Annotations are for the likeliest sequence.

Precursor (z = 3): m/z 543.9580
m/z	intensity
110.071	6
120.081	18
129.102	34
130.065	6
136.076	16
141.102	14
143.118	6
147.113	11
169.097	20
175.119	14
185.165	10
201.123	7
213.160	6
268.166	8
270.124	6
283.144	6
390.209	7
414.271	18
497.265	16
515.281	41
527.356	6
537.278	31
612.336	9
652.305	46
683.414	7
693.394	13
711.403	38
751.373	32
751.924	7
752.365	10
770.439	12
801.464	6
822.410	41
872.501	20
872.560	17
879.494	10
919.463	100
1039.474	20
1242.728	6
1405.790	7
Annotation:
m/z 175.119: y1 +R
m/z 390.209: y3 +TN
m/z 537.278: y4 +F
m/z 652.305: y5 +D
m/z 751.373: y6 +V
m/z 822.410: y7 +A
m/z 919.463: y8 +P
m/z 515.281: b5
m/z 612.336: b6 +P
m/z 711.403: b7 +V
m/z 879.494: b9 +PA
m/z 693.394: b7-H2O
m/z 141.102: PA-CO internal
m/z 169.097: PA internal
m/z 268.166: VPA internal
m/z 120.081: Imm-F
Plausible peptides:
1) KLDGTPVPAVDFTNR: 0.99
PTMs: none; Formula: C72H116N20O23; Error: -0.0 ppm; Intensity explained: 62%; Cleavages seen: 9 of 14; Precursor neutral mass: 1628.852 Da; Residues whose order the peaks leave open: K1-T5, T13-N14

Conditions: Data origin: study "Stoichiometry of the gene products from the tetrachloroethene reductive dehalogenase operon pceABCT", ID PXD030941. The digesting enzyme was trypsin. The measurements were made on Orbitrap Exploris 480.